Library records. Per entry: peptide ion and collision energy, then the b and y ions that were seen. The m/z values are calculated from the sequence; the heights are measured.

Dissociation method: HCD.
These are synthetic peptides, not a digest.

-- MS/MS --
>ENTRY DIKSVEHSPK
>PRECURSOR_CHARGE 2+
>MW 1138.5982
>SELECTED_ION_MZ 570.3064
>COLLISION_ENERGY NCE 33
Product m/z|rel_int|ion
147.113|12|y1
229.118|8|b2
244.166|46|y2
331.198|8|y3
405.211|4|b7^2
456.251|100|y8^2
468.257|17|y4
512.793|46|y9^2
597.299|8|y5
672.356|8|b6
696.367|17|y6
783.400|88|y7
809.415|8|b7
896.447|21|b8
911.495|33|y8

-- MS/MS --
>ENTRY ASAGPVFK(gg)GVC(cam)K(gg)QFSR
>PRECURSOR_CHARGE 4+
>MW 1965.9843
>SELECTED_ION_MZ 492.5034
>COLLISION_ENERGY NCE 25
Product m/z|rel_int|ion
159.076|38|b2
175.119|4|y1
262.151|11|y2
287.135|6|b4
384.188|3|b5
390.212|11|y5^2
409.219|22|y3
446.563|6|y9^3
465.246|8|b9^2
470.227|28|y6^2
483.256|15|b6
495.586|14|y10^3
519.761|8|y7^2
520.265|5|b13^3
537.278|20|y4
548.272|50|y8^2
560.959|100|y12^3
569.287|2|b14^3
579.967|83|y13^3
598.298|6|b15^3
603.646|50|y14^3
630.325|5|b7
632.656|26|y15^3
669.341|43|y9^2
742.875|63|y10^2
779.416|8|y5
792.409|17|y11^2
840.936|15|y12^2
869.446|22|y13^2
939.447|10|y6
1095.536|5|y8

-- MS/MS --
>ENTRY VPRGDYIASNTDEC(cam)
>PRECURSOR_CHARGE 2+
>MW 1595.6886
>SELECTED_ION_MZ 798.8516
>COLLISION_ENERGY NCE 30
Product m/z|rel_int|ion
179.048|100|y1
308.091|27|y2
353.230|7|b3
410.251|2|b4
423.118|17|y3
436.735|3|b8^2
480.251|1|b9^2
524.166|13|y4
525.278|26|b5
537.272|4|b10^2
587.796|8|b11^2
638.209|6|y5
645.310|15|b12^2
688.341|30|b6
709.831|5|b13^2
725.241|11|y6
749.317|8|y13^2
796.278|11|y7
801.425|91|b7
872.462|97|b8
909.362|3|y8
959.495|35|b9
1073.537|37|b10
1174.585|15|b11
1289.612|42|b12
1418.655|22|b13

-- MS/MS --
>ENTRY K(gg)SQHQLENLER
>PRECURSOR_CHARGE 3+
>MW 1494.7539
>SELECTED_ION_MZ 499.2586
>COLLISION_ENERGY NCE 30
Product m/z|rel_int|ion
175.119|24|y1
298.151|8|b4^2
304.162|18|y2
362.180|40|b5^2
417.246|20|y3
418.722|28|b6^2
451.241|6|y7^2
458.236|6|b3
483.244|11|b7^2
519.770|31|y8^2
531.289|81|y4
540.265|7|b8^2
583.799|9|y9^2
595.295|20|b4
627.315|65|y10^2
660.331|100|y5
661.328|28|b10^2
723.353|14|b5
773.415|70|y6
836.437|5|b6
901.474|29|y7
1038.533|11|y8

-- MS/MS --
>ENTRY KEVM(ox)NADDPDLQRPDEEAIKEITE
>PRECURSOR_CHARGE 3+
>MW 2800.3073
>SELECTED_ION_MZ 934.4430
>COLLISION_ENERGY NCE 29
Product m/z|rel_int|ion
148.060|17|y1
249.108|62|y2
258.145|17|b2
357.213|21|b3
362.192|7|y3
491.235|7|y4
504.249|10|b4
619.330|33|y5
689.329|7|b6
764.857|12|b13^2
804.356|19|b7
835.933|17|y14^2
870.896|19|b15^2
919.383|79|b8
935.418|67|b16^2
941.973|60|y16^2
999.487|5|y17^2
999.939|26|b17^2
1035.458|67|b18^2
1061.536|7|y9
1092.000|100|b19^2
1092.519|93|y19^2
1131.462|14|b10
1149.540|5|y20^2
1156.047|14|b20^2
1220.568|5|b21^2
1272.592|5|y22^2

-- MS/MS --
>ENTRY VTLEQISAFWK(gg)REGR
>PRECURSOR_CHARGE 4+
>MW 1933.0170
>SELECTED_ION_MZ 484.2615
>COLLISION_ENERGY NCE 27
Product m/z|rel_int|ion
201.123|8|b2
232.140|2|y2
364.861|3|y7^3
380.215|2|y5^2
417.551|3|y9^3
443.250|5|b4
473.254|11|y6^2
540.946|1|y12^3
546.789|23|y7^2
571.309|14|b5
578.641|4|y13^3
582.307|38|y8^2
612.323|3|y14^3
625.823|100|y9^2
682.365|21|y10^2
746.394|23|y11^2
810.916|23|y12^2